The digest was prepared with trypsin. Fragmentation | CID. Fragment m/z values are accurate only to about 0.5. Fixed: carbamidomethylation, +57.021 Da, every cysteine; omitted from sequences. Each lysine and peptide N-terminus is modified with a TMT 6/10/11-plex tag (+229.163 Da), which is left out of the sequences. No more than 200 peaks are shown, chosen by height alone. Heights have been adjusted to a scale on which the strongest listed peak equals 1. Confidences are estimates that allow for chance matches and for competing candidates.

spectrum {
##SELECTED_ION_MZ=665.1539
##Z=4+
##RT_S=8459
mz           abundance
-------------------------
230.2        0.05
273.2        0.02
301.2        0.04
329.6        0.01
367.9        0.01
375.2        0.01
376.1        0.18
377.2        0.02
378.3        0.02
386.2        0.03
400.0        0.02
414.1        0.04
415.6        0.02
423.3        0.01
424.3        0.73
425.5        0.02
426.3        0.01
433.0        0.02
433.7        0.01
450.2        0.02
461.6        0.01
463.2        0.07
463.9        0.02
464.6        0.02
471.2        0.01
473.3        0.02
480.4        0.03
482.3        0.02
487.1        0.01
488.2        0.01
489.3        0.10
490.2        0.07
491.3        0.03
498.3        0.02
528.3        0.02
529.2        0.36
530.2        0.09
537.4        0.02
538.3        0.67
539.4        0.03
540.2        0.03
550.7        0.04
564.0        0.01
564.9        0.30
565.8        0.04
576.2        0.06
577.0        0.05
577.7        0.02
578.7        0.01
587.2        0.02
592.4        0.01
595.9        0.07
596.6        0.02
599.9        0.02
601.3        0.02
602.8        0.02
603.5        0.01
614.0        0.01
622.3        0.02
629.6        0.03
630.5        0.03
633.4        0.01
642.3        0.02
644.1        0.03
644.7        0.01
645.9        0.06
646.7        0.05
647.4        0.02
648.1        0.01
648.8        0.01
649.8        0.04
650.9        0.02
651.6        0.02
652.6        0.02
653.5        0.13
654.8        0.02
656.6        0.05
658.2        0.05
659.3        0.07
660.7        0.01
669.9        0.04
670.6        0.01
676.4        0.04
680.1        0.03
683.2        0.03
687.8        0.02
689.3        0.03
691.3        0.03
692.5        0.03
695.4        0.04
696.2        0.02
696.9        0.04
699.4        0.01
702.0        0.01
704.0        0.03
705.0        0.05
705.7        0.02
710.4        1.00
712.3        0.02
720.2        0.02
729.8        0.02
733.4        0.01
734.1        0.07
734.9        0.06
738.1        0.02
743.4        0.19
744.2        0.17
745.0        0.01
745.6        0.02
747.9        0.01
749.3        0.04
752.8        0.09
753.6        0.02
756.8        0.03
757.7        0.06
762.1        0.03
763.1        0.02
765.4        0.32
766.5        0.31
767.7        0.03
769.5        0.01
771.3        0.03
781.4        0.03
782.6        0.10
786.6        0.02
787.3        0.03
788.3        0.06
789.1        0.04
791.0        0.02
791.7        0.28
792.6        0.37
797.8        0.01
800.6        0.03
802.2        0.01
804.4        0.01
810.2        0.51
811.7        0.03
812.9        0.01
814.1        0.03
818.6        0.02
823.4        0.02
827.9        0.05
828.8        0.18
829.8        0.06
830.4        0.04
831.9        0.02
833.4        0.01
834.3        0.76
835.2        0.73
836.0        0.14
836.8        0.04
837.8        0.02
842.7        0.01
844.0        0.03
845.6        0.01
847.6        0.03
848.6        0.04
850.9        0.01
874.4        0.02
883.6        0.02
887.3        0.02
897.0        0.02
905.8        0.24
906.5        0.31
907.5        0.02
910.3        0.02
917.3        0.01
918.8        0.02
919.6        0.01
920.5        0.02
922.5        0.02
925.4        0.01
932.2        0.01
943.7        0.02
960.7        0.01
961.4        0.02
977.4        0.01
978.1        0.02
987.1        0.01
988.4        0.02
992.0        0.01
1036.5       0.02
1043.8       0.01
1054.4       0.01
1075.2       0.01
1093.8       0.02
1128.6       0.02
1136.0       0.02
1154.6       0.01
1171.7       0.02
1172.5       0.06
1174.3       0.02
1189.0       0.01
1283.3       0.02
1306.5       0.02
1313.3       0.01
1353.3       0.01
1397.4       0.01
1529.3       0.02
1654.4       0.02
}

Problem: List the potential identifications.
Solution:
* ALDEIKPLEDLDNKK (prob. 99%)

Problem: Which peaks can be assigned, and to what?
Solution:
- 301.2: b_1
- 376.1: y_1
- 377.2: y_1 isotope
- 424.3: y_3++
- 529.2: b_3
- 530.2: b_3 isotope
- 538.3: y_5++
- 564.9: b_6++
- 710.4: y_12+++
- 743.4: a_5 or y_13-NH3+++
- 765.4: y_9++
- 791.7: b_10++
- 847.6: y_3
- 848.6: b_11++
- 906.5: b_12++
- 1128.6: b_6